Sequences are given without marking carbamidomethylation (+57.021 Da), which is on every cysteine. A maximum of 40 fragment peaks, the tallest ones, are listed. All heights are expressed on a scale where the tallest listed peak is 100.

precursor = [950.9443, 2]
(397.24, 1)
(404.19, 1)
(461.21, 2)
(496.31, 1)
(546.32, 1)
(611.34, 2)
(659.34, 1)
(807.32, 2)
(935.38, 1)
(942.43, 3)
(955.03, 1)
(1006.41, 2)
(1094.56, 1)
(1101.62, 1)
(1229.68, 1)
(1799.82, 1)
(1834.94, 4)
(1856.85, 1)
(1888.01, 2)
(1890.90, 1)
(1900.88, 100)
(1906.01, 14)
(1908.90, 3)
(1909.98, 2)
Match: TPVVVDFHAQWCGPCK, 90%
Modifications: only the fixed ones
Chemical formula: C85H125N23O23S2
Mass error: -1.0 ppm
Matched intensity: 77%
Protein: Thioredoxin, mitochondrial (Txn2, P97493)
Precursor neutral mass: 1899.874 Da
Termini: one end was not made by the enzyme
Order taken from the database: P2-V4, F7-H8, W11-C12, P14-K16
What each peak is:
ion	m/z
precursor	1900.88
precursor-NH3++	942.43
y4	461.21
b6	611.34
y6	807.32
y8	1006.41
y15	1799.82
b4	397.24
y3	404.19
b5	496.31
b10	1094.56
y7	935.38

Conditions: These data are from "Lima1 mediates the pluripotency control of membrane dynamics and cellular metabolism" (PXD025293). The sample was sourced from Mus musculus. The study examines the role of Lima1 in mouse embryos and pluripotent stem cells, including its control by the naive pluripotency circuit and its function in membrane blebbing and mitochondrial energetics. This proteomics dataset identifies potential Lima1 interactors by proximity-dependent biotinylation followed by enrichment of biotinylated peptides. Sample details: treatment: proximity-dependent biotinylation of Lima1 interactors; extract: anti-biotin antibody enrichment of biotinylated peptides. Cleaved with trypsin. Mass spectrometer used: timsTOF Pro. Note that fragments of known charge are reported as if singly charged.